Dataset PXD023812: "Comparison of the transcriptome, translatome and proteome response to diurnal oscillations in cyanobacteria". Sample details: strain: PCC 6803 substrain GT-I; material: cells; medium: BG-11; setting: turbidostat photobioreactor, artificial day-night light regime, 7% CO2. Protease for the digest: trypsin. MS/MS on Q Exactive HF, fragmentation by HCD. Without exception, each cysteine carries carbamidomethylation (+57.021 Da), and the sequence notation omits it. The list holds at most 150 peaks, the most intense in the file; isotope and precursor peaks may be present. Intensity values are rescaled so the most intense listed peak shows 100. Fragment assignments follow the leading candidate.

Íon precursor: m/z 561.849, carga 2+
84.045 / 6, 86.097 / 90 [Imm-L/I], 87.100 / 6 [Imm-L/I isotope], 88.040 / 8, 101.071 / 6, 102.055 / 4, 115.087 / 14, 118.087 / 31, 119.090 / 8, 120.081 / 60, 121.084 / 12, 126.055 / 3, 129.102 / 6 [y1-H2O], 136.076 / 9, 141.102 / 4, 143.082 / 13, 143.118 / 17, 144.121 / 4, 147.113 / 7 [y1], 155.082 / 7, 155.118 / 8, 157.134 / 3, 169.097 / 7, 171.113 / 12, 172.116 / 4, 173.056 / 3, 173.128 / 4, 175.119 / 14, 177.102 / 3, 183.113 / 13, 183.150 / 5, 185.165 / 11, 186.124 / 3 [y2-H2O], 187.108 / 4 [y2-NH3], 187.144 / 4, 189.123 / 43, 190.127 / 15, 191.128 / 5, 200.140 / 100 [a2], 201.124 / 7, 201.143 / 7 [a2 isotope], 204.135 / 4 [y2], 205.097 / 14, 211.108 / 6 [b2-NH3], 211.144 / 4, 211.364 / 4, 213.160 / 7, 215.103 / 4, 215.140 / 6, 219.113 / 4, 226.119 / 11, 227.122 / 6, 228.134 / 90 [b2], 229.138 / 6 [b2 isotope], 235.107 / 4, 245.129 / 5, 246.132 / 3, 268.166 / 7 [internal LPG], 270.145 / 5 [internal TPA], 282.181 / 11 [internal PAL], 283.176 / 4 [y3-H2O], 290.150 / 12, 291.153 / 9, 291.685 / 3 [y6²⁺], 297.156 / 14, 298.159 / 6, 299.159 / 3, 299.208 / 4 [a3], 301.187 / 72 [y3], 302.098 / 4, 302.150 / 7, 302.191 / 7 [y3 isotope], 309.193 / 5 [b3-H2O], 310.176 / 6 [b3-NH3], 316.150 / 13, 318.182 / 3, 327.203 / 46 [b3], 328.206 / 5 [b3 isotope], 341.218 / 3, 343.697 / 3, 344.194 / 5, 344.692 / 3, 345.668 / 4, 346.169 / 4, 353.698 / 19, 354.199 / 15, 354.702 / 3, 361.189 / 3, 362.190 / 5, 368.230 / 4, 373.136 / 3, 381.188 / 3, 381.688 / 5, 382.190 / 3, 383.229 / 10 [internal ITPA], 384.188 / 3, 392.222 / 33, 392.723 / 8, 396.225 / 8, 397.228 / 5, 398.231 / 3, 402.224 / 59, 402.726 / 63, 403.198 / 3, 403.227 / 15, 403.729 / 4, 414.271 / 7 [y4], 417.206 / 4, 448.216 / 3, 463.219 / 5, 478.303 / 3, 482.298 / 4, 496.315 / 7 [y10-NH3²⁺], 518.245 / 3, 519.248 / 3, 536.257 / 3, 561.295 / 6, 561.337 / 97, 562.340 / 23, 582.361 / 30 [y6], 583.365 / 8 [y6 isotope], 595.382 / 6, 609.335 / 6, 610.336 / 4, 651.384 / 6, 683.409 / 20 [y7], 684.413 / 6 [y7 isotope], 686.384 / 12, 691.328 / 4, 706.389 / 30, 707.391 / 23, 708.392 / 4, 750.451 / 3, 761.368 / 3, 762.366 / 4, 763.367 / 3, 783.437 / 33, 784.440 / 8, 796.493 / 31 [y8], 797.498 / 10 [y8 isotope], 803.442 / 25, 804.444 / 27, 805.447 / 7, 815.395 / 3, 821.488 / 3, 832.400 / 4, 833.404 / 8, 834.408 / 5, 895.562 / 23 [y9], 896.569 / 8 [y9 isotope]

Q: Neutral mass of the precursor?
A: 1121.683 Da, where the mass equals 2 times (m/z − 1.00728).

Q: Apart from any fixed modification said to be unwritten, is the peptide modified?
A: No.

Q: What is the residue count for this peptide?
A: Residues: 11.

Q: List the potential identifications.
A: NLVITPALPGK (confidence 0.99)
Further peaks fit a co-eluting peptide: FGLPPGTIYR, charge 2, m/z 560.81; its peaks: y1 175.119, b2 205.097, b3 318.182, y5 609.335, y6 706.389, b8 783.437, y7 803.442